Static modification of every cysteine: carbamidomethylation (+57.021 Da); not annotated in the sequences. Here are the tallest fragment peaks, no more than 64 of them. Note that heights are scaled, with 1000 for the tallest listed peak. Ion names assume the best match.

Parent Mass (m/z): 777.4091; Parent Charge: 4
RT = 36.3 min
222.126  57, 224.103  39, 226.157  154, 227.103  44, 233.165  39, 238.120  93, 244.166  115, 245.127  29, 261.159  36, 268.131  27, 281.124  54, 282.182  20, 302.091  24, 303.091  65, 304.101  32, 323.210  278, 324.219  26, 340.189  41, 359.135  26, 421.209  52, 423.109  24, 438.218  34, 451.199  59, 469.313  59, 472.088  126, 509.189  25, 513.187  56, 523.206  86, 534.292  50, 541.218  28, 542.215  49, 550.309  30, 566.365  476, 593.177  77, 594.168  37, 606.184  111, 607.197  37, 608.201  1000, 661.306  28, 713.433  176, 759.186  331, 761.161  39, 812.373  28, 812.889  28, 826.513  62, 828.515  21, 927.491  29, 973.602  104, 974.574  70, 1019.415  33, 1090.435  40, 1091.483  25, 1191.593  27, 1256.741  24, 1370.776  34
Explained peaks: 244.166 [y2]; 469.313 [y4]; 566.365 [y5]; 713.433 [y6]; 826.513 [y7]; 973.602 [y8]; 1256.741 [y11]; 1370.776 [y13]; 812.373 [b15++]; 238.120 [b3-H2O]; 323.210 [int PPK]; 340.189 [int PEL]; 359.135 [int PTC]; 421.209 [int PPPE]; 534.292 [int PPPEL]
Assignment: APSTCSKPTCPPPELLGGPSVFIFPPKPK (fairly high, 90%)
Mass error: +1.3 ppm
Share of listed intensity explained: 34%
Termini: one end was not made by the enzyme
Order not fixed by the main ion series: A1-L15, P19-V21, P26-K27, P28-K29

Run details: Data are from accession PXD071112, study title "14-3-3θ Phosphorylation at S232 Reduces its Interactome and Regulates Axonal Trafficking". Taxon: Mus musculus. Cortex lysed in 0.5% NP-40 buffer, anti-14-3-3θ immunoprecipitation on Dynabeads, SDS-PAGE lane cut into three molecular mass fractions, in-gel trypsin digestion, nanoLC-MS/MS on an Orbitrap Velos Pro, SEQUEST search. Protein digestion was performed with trypsin. These are HCD spectra acquired on LTQ Orbitrap Velos.